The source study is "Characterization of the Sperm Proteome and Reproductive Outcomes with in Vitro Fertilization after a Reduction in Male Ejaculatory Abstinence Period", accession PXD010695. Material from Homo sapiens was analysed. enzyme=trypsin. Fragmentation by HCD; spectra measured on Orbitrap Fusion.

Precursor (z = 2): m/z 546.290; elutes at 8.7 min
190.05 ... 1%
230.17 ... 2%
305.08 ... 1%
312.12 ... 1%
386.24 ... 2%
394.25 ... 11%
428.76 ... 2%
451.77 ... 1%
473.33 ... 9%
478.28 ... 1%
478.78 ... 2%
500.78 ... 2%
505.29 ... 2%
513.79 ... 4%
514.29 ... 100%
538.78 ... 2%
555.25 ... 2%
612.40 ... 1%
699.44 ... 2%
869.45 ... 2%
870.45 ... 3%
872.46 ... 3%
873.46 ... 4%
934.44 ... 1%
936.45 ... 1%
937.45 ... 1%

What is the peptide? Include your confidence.
(+42.01)-M(+15.99)DASRPK(+229.16)
Certainty: high
Also possible: none

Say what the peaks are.
  473.33 y2
  394.25 y5²⁺
  451.77 y6²⁺
  190.05 b1
  305.08 b2
  612.40 y3-NH3
  699.44 y4-NH3
  312.12 b3-CH4SO
  555.25 b5-CH4SO
  514.29 prec-CH4SO²⁺
  230.17 cleaved tag

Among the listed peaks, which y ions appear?
y2, y5 and y6.